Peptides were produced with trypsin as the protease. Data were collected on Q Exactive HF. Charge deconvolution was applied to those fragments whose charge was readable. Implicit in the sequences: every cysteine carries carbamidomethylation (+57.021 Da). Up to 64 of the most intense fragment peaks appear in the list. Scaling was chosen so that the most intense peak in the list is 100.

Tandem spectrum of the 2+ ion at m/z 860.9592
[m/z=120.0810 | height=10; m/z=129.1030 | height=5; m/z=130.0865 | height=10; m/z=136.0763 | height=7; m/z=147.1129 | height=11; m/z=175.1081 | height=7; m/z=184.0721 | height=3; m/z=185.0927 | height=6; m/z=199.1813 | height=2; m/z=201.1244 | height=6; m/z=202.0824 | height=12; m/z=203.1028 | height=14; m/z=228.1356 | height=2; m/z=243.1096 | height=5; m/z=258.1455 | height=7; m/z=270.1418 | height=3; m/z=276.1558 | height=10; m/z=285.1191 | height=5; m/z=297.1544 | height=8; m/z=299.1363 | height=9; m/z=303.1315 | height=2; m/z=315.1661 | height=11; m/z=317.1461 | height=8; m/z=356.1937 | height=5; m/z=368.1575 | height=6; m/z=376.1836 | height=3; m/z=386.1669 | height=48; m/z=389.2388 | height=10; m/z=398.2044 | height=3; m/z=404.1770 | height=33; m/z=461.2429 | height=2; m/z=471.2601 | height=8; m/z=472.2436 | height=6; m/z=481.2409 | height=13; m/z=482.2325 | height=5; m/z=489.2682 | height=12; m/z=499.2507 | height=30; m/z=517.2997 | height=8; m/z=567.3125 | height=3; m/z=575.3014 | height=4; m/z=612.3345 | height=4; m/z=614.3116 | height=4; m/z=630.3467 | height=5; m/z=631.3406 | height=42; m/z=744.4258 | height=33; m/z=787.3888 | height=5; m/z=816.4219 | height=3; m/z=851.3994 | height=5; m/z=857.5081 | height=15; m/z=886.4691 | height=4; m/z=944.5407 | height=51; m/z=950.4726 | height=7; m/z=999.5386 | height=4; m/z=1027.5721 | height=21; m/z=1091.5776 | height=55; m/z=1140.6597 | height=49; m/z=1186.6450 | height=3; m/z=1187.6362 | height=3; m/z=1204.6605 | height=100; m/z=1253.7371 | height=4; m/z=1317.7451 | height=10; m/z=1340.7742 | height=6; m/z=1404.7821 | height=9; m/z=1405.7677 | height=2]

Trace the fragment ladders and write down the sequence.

Precursor m/z 860.9592 at 2+ works out to 1719.904 Da neutral mass.

From a start of water plus a proton (19.018), the y ions read from the C-terminal end:
y1 147.1129: +128.0951 = K
y2 276.1558: +129.0429 = E
y3 389.2388: +113.0830 = L/I
y4 517.2997: +128.0609 = Q
y5 631.3406: +114.0409 = N
y6 744.4258: +113.0852 = L/I
y7 857.5081: +113.0823 = L/I
y8 944.5407: +87.0326 = S
y9 1091.5776: +147.0369 = M(+15.99)
y10 1204.6605: +113.0829 = L/I
y11 1317.7451: +113.0846 = L/I
y12 1404.7821: +87.0370 = S
End of the y ladder to MH+: 316.13 = perhaps C(+57.02) + R (order unknown)

b series read N-terminus first; origin at a proton (1.007):
b2 203.1028: +202.0955 = perhaps A + M, or T + T (order unknown)
b3 317.1461: +114.0433 = N
b4 404.1770: +87.0309 = S
b6 630.3467: +226.1697 = tentatively L/I + L/I

Putting the steps together: {202.0955}NSLLM[Oxidation]SLLNQLEK. This is not a full sequence. Each L may be isoleucine.

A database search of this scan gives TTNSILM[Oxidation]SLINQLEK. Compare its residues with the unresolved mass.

202.0955 = TT (calculated 202.095)
Peptide mass: 1719.908 Da (calculated).

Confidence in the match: secure, 99%
Annotated peaks: y1-H2O = 129.1030, y1-NH3 = 130.0865, y1 = 147.1129, a2 = 175.1081, NS-H2O internal = 184.0721, b2-H2O = 185.0927, SI internal = 201.1244, NS internal = 202.0824, b2 = 203.1028, IN internal = 228.1356, NQ internal = 243.1096, y2-H2O = 258.1455, y2 = 276.1558, TNS-H2O internal = 285.1191, NSI-H2O internal = 297.1544, b3-H2O = 299.1363, TNS internal = 303.1315, NSI internal = 315.1661, b3 = 317.1461, INQ internal = 356.1937, a4 = 376.1836, b4-H2O = 386.1669, y3 = 389.2388, b4 = 404.1770, SILM[Oxidation] internal = 461.2429, b5-H2O = 499.2507, y4 = 517.2997, b6-H2O = 612.3345, y5-NH3 = 614.3116, b6 = 630.3467, y5 = 631.3406, y6 = 744.4258, y7 = 857.5081, y8 = 944.5407, y9-CH4SO = 1027.5721, y9 = 1091.5776, y10-CH4SO = 1140.6597, y10-H2O = 1186.6450, y10-NH3 = 1187.6362, y10 = 1204.6605, y11 = 1317.7451, y12-CH4SO = 1340.7742, y12 = 1404.7821